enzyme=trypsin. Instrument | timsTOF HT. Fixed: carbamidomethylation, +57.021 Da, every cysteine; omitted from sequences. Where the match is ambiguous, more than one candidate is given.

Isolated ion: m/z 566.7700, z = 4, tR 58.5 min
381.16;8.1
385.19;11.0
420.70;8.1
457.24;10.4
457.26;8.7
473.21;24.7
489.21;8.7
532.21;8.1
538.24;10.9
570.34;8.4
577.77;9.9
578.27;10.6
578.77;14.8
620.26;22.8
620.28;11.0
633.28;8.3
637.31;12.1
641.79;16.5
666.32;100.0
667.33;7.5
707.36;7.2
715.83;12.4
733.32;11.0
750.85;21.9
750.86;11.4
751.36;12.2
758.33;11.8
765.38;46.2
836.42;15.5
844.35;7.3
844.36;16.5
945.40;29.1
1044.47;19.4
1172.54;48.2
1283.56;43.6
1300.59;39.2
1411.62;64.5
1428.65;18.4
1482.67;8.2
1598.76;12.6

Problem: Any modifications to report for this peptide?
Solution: Yes, the peptide bears deamidation on N15.

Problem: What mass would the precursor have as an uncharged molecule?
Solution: 2263.051 Da [(m/z − 1.00728) × 4].

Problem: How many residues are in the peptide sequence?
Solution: It has 20 residues.

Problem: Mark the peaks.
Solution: y6 620.26 | y8 +SH 844.36 | y9 +T 945.40 | y9++ 473.21 | y10 +V 1044.47 | y11 +Q 1172.54 | y12 +Q 1300.59 | y13 +Q 1428.65 | y15 +VA 1598.76 | b3 +HGW 381.16 | b5 +WV 666.32 | b6 +V 765.38 | b7 +A 836.42 | y11-H2O++ 577.77 | y11-NH3++ 578.27 | y12-NH3 1283.56 | y12-H2O++ 641.79 | y13-NH3 1411.62 | y14-NH3 1482.67 | int. QQQ 385.19 | int. QQVT 457.24 | y11-NH3++ iso1 578.77

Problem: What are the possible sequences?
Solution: HGWWVVAQQQVTSHN[Deamidated]GDASR 85%